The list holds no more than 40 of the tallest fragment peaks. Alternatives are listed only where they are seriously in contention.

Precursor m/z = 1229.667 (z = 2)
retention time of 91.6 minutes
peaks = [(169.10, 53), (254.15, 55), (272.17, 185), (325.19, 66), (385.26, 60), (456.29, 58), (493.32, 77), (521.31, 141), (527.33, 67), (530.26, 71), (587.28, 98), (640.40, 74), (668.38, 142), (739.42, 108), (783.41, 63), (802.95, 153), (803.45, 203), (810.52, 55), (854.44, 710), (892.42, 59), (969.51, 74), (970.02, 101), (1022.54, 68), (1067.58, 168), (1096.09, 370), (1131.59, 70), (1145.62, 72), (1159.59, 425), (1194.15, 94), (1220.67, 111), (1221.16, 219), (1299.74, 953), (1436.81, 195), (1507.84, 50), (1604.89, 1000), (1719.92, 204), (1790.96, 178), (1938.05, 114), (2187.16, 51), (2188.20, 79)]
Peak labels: 272.17 [y2 +PR]; 385.26 [y3 +I]; 456.29 [y4 +A]; 527.33 [y5 +A]; 810.52 [y8 +GLL]; 1299.74 [y12]; 1436.81 [y13 +H]; 1507.84 [y14 +A]; 1604.89 [y15 +P]; 802.95 [y15²⁺]; 1719.92 [y16 +D]; 1790.96 [y17 +A]; 1938.05 [y18 +F]; 969.51 [y18²⁺]; 1067.58 [y20²⁺ +PV]; 1096.09 [y21²⁺ +G]; 1145.62 [y22²⁺ +V]; 1194.15 [y23²⁺ +P]; 169.10 [b2 +AP]; 325.19 [b4 +VG]; 521.31 [b6 +PV]; 668.38 [b7 +F]; 739.42 [b8 +A]; 854.44 [b9 +D]; 1022.54 [b11 +PA]; 1159.59 [b12 +H]; 2187.16 [b22]; 493.32 [a6]; 1220.67 [p-H2O²⁺]; 1221.16 [p-NH3²⁺]; 254.15 [PVG internal]; 530.26 [PVFAD internal]; 803.45 [y15²⁺ isotope]; 970.02 [y18²⁺ isotope]
Suggested sequence: APVGPVFADPAHPYTQGLLAAIPR
How sure: 0.99
Formula: C115H176N30O30
Monoisotopic mass: 2457.3169 Da
Share of listed intensity explained: 94%
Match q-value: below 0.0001
From protein: Oligopeptide/dipeptide ABC transporter, ATPase subunit (Pden_1325, A1B1N6)
Species: Paracoccus denitrificans

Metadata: The sample originates from Paracoccus denitrificans SD1. Sample conditions: material: cells. The proteins were cleaved with trypsin. Mass spectrometer: Orbitrap Exploris 480. Fragmentation method: HCD.